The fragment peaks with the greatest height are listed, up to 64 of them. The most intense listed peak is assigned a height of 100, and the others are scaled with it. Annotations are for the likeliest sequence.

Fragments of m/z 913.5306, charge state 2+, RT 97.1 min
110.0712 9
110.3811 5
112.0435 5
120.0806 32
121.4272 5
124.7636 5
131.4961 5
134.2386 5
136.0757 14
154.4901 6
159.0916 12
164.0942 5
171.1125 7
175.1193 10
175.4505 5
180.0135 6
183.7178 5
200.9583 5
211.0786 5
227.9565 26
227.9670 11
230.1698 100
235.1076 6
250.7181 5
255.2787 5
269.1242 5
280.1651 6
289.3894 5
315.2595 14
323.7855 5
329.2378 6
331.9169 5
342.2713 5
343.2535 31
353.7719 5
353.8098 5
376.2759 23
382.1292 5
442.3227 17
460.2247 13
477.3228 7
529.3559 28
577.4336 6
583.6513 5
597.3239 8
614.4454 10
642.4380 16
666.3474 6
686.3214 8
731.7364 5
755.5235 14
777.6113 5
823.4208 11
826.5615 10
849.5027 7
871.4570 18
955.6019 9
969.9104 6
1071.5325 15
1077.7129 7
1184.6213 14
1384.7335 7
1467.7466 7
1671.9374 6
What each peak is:
F immonium 120.0806
tag ion 230.1698
a1 315.2595
b1 343.2535
y1 376.2759
b2 442.3227
y2 477.3228
b3 529.3559
a4 614.4454
b4 642.4380
b5 755.5235
b6 826.5615
y5 871.4570
b7 955.6019
y7 1071.5325
y8 1184.6213
y10 1384.7335
Candidate: (+229.16)-IVSIIAESFC(+57.02)TK(+229.16) 99%
Molecular formula: C77[13C]8H142N16[15N]2O23S
Calculated monoisotopic mass: 1825.0425 Da
Precursor error: +2.3 ppm
Matched intensity: 53%
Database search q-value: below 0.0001
Organism: Drosophila melanogaster
Stretches of unproven order: S8-C10

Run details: In terms of species, the sample is from Drosophila melanogaster. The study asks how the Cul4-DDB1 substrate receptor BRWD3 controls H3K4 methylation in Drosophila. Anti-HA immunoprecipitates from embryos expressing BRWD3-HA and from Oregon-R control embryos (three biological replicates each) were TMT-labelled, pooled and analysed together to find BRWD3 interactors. Conditions of this sample: material: embryos; time: 18-24 h after egg laying; extract: anti-HA immunoprecipitation; mixed conditions: BRWD3-HA IP and Oregon-R control IP, 3 replicates each. The peptides result from digestion with trypsin. The spectra come from Orbitrap Fusion, and fragmentation was by HCD.